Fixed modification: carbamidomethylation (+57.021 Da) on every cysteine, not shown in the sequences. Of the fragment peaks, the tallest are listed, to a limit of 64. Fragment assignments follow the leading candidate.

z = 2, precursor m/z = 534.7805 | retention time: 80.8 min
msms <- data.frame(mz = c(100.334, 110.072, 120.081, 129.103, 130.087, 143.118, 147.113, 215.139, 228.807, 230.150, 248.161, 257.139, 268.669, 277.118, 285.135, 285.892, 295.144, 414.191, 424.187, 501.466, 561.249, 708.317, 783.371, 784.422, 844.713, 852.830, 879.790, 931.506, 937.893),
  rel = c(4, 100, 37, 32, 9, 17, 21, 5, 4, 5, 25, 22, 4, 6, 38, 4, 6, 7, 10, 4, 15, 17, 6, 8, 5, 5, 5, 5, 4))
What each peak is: 147.113 -> y1 +K, 248.161 -> y2 +T, 784.422 -> y6, 931.506 -> y7 +F, 285.135 -> b2 +HF, 561.249 -> b4 +FE, 708.317 -> b5 +F, 129.103 -> y1-H2O, 130.087 -> y1-NH3, 230.150 -> y2-H2O, 414.191 -> b3-H2O, 257.139 -> a2, 215.139 -> internal LT, 277.118 -> internal FE, 295.144 -> internal FF, 424.187 -> internal FFE, 110.072 -> immonium H, 120.081 -> immonium F
Suggested sequence: HFFEFLTK (0.99)
Precursor error: +2.3 ppm
Intensity explained: 86%
Bonds covered: 6 of 7
Measured neutral mass: 1067.546 Da
Cleavage: one end was not made by the enzyme
Order not fixed by the main ion series: F3-E4

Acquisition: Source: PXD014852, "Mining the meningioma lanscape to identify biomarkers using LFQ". organism=Homo sapiens. The sample: material: brain tumor tissue; clinical group: meningioma. The enzyme used for digestion was trypsin. Spectra were recorded on Q Exactive using HCD fragmentation.